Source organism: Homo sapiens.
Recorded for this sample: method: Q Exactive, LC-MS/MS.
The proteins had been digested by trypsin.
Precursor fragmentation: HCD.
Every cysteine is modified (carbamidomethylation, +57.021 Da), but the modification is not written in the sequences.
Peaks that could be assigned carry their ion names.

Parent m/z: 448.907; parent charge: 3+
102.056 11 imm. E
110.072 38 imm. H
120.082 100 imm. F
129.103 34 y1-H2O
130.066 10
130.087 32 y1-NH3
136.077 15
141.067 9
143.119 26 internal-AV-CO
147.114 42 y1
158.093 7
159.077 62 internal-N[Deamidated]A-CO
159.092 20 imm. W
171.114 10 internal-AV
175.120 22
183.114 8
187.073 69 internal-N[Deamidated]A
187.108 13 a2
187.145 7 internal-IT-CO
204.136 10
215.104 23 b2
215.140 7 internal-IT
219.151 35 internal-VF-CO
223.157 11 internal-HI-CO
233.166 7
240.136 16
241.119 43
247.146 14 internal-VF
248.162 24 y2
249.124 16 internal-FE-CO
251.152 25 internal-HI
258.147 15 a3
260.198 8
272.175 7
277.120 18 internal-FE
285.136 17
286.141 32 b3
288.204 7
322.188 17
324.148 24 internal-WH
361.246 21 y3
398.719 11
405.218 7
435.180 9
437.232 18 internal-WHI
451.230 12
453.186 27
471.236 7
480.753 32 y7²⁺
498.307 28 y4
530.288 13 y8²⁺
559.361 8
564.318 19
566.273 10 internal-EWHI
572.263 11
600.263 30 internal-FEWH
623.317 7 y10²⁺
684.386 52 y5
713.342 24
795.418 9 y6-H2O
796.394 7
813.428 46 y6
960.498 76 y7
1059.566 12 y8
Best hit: VN[Deamidated]AVFEWHITK (0.99)
Elemental formula: C64H93N15O17 | Intensity explained: 75% | Bond coverage: 10 of 10 | Source protein: Peroxisomal multifunctional enzyme type 2 (HSD17B4, P51659) | Location: 646-656 | Taxon: Homo sapiens | Neutral mass: 1343.699 Da